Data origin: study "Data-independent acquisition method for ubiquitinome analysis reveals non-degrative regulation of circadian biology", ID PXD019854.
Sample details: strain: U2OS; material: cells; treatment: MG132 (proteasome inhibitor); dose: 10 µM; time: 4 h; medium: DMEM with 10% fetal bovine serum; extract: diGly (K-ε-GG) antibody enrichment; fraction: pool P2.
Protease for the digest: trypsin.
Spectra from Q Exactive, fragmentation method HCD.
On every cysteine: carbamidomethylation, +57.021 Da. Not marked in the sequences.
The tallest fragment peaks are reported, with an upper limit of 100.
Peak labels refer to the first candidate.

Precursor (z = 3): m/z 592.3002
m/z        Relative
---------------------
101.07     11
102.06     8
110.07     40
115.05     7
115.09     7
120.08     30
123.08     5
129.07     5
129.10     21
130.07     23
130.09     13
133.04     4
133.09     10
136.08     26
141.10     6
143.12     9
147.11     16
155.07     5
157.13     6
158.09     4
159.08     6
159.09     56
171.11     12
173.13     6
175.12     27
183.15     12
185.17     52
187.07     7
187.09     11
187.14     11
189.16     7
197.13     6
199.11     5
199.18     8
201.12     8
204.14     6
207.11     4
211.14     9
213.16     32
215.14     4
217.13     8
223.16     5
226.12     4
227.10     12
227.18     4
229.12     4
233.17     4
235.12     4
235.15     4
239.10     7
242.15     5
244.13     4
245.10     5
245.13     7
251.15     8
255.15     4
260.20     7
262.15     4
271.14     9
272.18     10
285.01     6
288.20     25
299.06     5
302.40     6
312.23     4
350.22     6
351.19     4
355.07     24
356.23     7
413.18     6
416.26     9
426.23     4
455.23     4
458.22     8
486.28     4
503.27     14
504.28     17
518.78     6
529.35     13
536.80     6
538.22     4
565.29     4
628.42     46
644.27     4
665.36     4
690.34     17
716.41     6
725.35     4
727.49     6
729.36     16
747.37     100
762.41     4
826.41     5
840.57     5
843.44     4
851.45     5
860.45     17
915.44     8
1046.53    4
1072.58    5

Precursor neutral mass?
1773.879 Da, i.e. (m/z − 1.00728) × 3.

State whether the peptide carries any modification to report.
Yes: a diglycine remnant of ubiquitin on K2 and oxidation on M3.

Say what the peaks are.
175.12 [y1], 288.20 [y2], 504.28 [y4], 690.34 [y6], 747.37 [y7], 860.45 [y8], 1046.53 [y9], 356.23 [b2], 503.27 [b3], 729.36 [b5], 915.44 [b6], 458.22 [b6 2+], 158.09 [y1-NH3], 244.13 [y4-NH3 2+], 665.36 [b5-CH4SO], 851.45 [b6-CH4SO], 413.18 [int(PEW)], 102.06 [immonium E], 159.09 [immonium W]

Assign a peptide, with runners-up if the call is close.
LK(gg)M(ox)PEWIGGESELR - 99%